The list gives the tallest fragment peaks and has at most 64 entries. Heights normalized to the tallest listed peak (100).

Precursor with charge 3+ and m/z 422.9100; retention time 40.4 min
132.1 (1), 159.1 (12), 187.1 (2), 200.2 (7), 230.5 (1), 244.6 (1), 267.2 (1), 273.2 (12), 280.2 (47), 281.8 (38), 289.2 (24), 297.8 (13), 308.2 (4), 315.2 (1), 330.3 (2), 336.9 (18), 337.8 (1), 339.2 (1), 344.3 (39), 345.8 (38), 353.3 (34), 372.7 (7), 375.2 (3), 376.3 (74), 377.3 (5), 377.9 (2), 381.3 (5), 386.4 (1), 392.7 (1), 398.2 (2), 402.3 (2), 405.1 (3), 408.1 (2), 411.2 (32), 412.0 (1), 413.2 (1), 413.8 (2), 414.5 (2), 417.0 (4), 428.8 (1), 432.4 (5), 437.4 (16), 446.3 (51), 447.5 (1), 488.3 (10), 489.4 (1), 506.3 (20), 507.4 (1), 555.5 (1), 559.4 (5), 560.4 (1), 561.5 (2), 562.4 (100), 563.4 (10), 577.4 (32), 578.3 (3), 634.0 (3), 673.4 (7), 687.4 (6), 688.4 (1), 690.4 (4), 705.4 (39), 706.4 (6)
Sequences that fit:
1. HGIPTAQWK(tmt): 0.99
Mods: a TMT 6/10/11-plex tag on K9; Molecular formula: C56[13C]4H92N15[15N]O14; Share of listed intensity explained: 82%; Cleavages seen: 5 of 8; Organism: Homo sapiens; Residues whose order the peaks leave open: H1-I3, P4-T5
Annotated peaks:
132.1 1 ?
159.1 12 Imm-W
187.1 2 ?
200.2 7 ?
230.5 1 ?
244.6 1 ?
267.2 1 ?
273.2 12 ?
280.2 47 a3
281.8 38 y2++
289.2 24 b6++
297.8 13 ?
308.2 4 b3
315.2 1 ?
330.3 2 ?
336.9 18 ?
337.8 1 ?
339.2 1 ?
344.3 39 b7-H2O++
345.8 38 y3++
353.3 34 b7++
372.7 7 ?
375.2 3 ?
376.3 74 y1
377.3 5 y1 isotope
377.9 2 ?
381.3 5 y4++
386.4 1 ?
392.7 1 ?
398.2 2 ?
402.3 2 ?
405.1 3 ?
408.1 2 ?
411.2 32 ?
412.0 1 ?
413.2 1 ?
413.8 2 ?
414.5 2 ?
417.0 4 ?
428.8 1 ?
432.4 5 ?
437.4 16 b8-H2O++
446.3 51 b8++
447.5 1 ?
488.3 10 b5-H2O
489.4 1 b5-H2O isotope
506.3 20 b5
507.4 1 b5 isotope
555.5 1 ?
559.4 5 b6-H2O
560.4 1 b6-H2O isotope
561.5 2 ?
562.4 100 y2
563.4 10 y2 isotope
577.4 32 b6
578.3 3 b6 isotope
634.0 3 ?
673.4 7 y3-NH3
687.4 6 b7-H2O
688.4 1 b7-H2O isotope
690.4 4 y3
705.4 39 b7
706.4 6 b7 isotope

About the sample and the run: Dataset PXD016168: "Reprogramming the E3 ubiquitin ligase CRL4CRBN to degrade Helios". The sample analysed here came from Homo sapiens. Experimental condition: run type: fraction series; strain: Jurkat; material: cells; health: T-cell acute lymphoblastic leukemia cell line; time: 4 hours; tmt channels: vehicle (DMSO) x3, ALV1 1 µM, ALV2 1 µM; fraction: 23. Digestion of the proteins employed trypsin. The spectra come from Orbitrap Fusion Lumos, and fragmentation was by CID. Fragment tolerance: 0.5 m/z.